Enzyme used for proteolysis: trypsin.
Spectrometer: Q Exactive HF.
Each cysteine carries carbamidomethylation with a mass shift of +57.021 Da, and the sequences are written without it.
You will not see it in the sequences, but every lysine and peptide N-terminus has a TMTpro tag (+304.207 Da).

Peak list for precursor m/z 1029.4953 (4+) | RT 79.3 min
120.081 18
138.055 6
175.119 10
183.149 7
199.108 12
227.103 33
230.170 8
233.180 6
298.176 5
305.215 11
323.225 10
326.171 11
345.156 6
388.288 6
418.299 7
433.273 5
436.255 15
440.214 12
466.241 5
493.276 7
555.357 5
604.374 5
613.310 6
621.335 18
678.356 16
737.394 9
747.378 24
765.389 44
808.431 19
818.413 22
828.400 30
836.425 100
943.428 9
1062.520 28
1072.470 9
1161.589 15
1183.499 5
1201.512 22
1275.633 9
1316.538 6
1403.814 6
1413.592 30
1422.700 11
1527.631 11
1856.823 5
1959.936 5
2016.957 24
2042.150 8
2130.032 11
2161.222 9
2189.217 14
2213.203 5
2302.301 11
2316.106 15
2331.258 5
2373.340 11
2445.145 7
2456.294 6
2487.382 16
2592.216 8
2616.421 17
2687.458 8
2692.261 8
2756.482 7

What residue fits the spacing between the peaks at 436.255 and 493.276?
The residue mass of glycine (G) is 57.021, which matches the gap of 57.021.

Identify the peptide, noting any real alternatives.
MGQGSAPEVNFTFEGEIGKNPDEEDNTFYQR
Posterior probability: 99%

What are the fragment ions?
836.43 -> b6, 765.39 -> b5, 227.10 -> int. PE, 1413.59 -> y11, 828.40 -> y6, 1062.52 -> b8, 747.38 -> b5-18, 2016.96 -> y14, 818.41 -> b6-18, 1201.51 -> y9, 808.43 -> a6, 120.08 -> imm F, 621.34 -> b3, 678.36 -> b4, 436.26 -> b1, 2316.11 -> y17, 1161.59 -> b9, 199.11 -> int. PE-28, 440.21 -> int. PEVN, 305.22 -> cleaved tag, 326.17 -> int. PEV, 1527.63 -> y12, 1422.70 -> b11, 2130.03 -> y15, 175.12 -> y1, 737.39 -> a5, 943.43 -> y7, 1275.63 -> b10, 1072.47 -> y8, 2592.22 -> y19, 493.28 -> b2, 2445.15 -> y18, 1316.54 -> y10, 613.31 -> y4, 604.37 -> int. GKN, 1959.94 -> y13, 1183.50 -> y9-18, 466.24 -> y3

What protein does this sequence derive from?
Latexin (Lxn, Q64361), residues 80 to 110.

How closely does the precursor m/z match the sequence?
Using the theoretical m/z of 1029.4951, one obtains an error of +0.2 ppm.

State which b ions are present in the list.
b1, b2, b3, b4, b5, b6, b8, b9, b10 and b11.

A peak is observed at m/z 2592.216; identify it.
Ion: y19. m/z: 2592.216. Corresponds to the last 19 residues (FEGEIGKNPDEEDNTFYQR), charge 1+.